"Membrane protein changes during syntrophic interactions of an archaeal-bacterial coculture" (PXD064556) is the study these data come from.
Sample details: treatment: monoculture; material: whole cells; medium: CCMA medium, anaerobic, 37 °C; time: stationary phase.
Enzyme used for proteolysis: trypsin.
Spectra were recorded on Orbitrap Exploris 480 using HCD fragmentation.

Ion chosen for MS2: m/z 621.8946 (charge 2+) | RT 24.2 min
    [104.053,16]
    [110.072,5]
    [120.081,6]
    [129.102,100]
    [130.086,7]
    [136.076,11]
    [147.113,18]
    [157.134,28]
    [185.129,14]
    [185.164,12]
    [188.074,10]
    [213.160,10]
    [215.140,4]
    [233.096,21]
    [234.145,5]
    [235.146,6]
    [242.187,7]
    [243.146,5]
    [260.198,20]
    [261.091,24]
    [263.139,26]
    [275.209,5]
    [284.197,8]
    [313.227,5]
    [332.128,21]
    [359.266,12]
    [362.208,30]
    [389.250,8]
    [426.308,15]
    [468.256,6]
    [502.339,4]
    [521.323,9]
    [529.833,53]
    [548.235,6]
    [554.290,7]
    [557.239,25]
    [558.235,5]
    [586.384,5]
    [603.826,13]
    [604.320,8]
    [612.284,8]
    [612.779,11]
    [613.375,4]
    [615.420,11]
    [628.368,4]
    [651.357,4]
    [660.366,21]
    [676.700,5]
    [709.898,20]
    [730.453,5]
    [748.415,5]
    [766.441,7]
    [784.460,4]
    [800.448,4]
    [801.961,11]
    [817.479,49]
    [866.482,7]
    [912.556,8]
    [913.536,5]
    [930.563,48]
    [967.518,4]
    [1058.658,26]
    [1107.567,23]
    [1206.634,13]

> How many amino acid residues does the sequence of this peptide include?
11 amino acid residues.

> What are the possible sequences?
AIKISDLLNKK [99%]

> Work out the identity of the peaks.
m/z 147.113: y1
m/z 275.209: y2
m/z 389.250: y3
m/z 502.339: y4
m/z 615.420: y5
m/z 730.453: y6
m/z 817.479: y7
m/z 930.563: y8
m/z 1058.658: y9
m/z 529.833: y9++
m/z 185.129: b2
m/z 313.227: b3
m/z 426.308: b4
m/z 628.368: b6
m/z 129.102: y1-H2O
m/z 130.086: y1-NH3
m/z 800.448: y7-NH3
m/z 912.556: y8-H2O
m/z 913.536: y8-NH3
m/z 521.323: y9-NH3++
m/z 157.134: a2
m/z 613.375: prec-NH3++

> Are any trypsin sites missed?
2, after K3 and K10.

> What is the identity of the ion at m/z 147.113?
mz=147.113; ion=y1; description=the last residue (K), charge 1+

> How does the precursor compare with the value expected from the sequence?
We calculate m/z 621.8926, so the error is +3.2 ppm.